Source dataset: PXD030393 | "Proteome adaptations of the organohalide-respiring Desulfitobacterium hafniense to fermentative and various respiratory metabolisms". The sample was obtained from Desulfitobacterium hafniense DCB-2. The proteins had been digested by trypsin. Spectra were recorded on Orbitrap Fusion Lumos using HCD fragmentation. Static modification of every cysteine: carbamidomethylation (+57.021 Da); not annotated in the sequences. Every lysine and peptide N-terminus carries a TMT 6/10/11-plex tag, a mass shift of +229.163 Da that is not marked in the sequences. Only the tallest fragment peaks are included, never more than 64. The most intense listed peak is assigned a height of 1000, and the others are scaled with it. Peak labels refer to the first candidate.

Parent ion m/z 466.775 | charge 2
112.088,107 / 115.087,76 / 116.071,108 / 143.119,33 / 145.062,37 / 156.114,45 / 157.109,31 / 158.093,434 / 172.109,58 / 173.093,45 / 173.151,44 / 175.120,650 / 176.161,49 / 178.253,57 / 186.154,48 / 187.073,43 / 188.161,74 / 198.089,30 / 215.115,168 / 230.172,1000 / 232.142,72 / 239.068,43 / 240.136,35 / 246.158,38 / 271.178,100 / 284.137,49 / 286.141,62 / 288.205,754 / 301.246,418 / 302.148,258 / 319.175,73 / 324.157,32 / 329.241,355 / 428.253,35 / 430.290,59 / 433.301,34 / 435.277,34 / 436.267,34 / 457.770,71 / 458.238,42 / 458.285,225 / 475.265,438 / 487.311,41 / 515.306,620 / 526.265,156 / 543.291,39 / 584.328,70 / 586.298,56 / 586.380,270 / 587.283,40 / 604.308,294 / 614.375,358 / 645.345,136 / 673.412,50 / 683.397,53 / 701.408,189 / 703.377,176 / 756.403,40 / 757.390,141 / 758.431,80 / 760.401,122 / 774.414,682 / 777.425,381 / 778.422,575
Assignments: [(175.120, "y1"), (232.142, "y2"), (319.175, "y3"), (475.265, "y5"), (604.308, "y6"), (329.241, "b1"), (458.285, "b2"), (515.306, "b3"), (614.375, "b4"), (701.408, "b5"), (758.431, "b6"), (157.109, "y1-H2O"), (158.093, "y1-NH3"), (215.115, "y2-NH3"), (302.148, "y3-NH3"), (458.238, "y5-NH3"), (586.298, "y6-H2O"), (587.283, "y6-NH3"), (683.397, "b5-H2O"), (301.246, "a1"), (430.290, "a2"), (487.311, "a3"), (586.380, "a4"), (673.412, "a5"), (457.770, "prec-H2O²⁺"), (145.062, "int. SG"), (187.073, "int. EG"), (286.141, "int. EGV"), (112.088, "immonium R-NH3"), (230.172, "intact tag")]
Proposed peptide: VEGVSGR
Estimated confidence: firm
Calculated mass: 931.5290 Da | Backbone bonds with an ion: 6 of 6 | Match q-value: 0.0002 | Protein match: histidine kinase (Dhaf_1240, B8G182) | Residues: 128-134 | Neutral mass: 931.535 Da | Stretches of unproven order: none